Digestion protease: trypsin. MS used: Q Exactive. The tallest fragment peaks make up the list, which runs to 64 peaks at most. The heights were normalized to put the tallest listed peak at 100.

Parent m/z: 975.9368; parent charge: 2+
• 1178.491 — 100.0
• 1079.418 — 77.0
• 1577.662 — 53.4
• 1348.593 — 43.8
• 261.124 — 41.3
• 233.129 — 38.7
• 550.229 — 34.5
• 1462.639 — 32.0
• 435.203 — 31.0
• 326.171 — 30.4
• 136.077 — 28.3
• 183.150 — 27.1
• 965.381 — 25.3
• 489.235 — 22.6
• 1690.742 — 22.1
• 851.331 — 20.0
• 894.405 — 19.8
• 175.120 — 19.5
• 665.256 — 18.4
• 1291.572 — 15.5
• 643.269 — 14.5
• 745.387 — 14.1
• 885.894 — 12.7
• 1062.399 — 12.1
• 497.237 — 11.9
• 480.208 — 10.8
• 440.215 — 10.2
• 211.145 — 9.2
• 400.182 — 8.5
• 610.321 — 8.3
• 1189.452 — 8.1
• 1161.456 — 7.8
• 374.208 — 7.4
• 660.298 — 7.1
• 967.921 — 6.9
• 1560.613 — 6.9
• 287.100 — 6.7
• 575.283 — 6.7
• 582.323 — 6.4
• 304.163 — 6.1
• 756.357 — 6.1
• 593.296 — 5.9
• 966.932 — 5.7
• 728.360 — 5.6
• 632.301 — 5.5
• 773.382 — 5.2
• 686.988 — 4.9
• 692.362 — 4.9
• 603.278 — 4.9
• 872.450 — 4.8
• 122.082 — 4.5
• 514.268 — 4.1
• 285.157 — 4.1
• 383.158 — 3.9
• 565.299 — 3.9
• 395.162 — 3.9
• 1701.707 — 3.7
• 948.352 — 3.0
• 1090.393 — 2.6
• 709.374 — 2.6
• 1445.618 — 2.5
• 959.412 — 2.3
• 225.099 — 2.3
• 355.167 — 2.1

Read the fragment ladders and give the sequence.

A precursor at m/z 975.9368 with charge 2+ means a neutral mass of 1949.859 Da.

In the y series, reading runs from the C-terminus and begins at water plus a proton (19.018):
y1 175.120: +156.102 = R
y2 304.163: +129.043 = E
y3 435.203: +131.040 = M
y4 550.229: +115.026 = D
y5 665.256: +115.027 = D
y6 851.331: +186.075 = W
y7 965.381: +114.050 = N
y8 1079.418: +114.037 = N
y9 1178.491: +99.073 = V
y10 1291.572: +113.081 = L/I
y11 1348.593: +57.021 = G
y12 1462.639: +114.046 = N
y13 1577.662: +115.023 = D
y14 1690.742: +113.080 = L/I
MH+ exceeds the last y ion by 260.12, corresponding to a gap that could be L/I + M(+15.99), or P + Y

b series read N-terminus first; origin at a proton (1.007):
b2 261.124: +260.117 = a gap that could be L/I + M(+15.99), or P + Y
b3 374.208: +113.084 = L/I
b4 489.235: +115.027 = D
b5 603.278: +114.043 = N
b6 660.298: +57.020 = G
b7 773.382: +113.084 = L/I
b8 872.450: +99.068 = V

That gives [260.117 Da]LDNGLVNNWDDMER; these steps do not settle the rest. I and L are not distinguished.

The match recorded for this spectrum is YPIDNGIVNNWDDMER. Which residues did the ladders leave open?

YP weighs 260.116, for the gap of 260.117.
The peptide's calculated mass is 1949.858 Da.

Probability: 0.99
Peak identities: imm. Y 136.077, y1 175.120, PI-CO internal 183.150, PI internal 211.145, a2 233.129, b2 261.124, NGI internal 285.157, DNG internal 287.100, y2 304.163, PID internal 326.171, b3 374.208, IDNG internal 400.182, y3 435.203, PIDN internal 440.215, b4 489.235, PIDNG internal 497.237, y4 550.229, a5 575.283, b5 603.278, PIDNGI internal 610.321, a6 632.301, b6-NH3 643.269, b6 660.298, y5 665.256, a7 745.387, b7-NH3 756.357, b7 773.382, y6 851.331, b8 872.450, y15-NH3++ 885.894, y15++ 894.405, y7-NH3 948.352, y7 965.381, precursor-H2O++ 966.932, y8-NH3 1062.399, y8 1079.418, y9-NH3 1161.456, y9 1178.491, y10 1291.572, y11 1348.593, y12-NH3 1445.618, y12 1462.639, y13 1577.662, y14 1690.742